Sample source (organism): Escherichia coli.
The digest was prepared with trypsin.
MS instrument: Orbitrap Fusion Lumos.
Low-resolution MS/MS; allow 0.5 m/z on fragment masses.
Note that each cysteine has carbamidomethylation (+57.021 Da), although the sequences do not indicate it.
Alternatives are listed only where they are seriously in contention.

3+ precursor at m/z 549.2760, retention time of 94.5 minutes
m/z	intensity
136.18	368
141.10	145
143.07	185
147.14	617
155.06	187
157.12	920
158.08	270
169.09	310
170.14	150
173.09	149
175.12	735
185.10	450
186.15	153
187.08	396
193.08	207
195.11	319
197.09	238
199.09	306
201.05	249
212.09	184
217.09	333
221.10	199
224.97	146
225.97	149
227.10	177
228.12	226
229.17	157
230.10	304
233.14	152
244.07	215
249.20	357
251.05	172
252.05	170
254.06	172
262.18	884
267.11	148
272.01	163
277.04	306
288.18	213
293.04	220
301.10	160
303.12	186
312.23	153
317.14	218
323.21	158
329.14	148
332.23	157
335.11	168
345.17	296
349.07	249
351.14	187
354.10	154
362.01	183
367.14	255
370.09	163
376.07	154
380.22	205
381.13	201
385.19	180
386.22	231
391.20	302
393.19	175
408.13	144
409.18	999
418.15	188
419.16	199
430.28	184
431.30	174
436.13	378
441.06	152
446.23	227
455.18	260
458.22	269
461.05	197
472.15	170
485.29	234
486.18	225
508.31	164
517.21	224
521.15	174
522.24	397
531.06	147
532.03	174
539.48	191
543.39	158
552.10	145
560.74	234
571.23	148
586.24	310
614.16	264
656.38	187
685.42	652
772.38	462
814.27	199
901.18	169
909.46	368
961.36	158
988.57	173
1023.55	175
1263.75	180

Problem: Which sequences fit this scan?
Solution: ALTKAEMSEYLFDK, near certain

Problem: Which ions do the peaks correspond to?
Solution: 409.18 y3; 157.12 a2; 262.18 y2; 685.42 y5; 147.14 y1; 185.10 b2; 522.24 y4; 136.18 imm. Y; 391.20 y3-H2O; 485.29 b5; 517.21 y8++; 543.39 p-H2O+++

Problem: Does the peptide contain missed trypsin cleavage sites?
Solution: No cut occurred after K4, so the count is 1.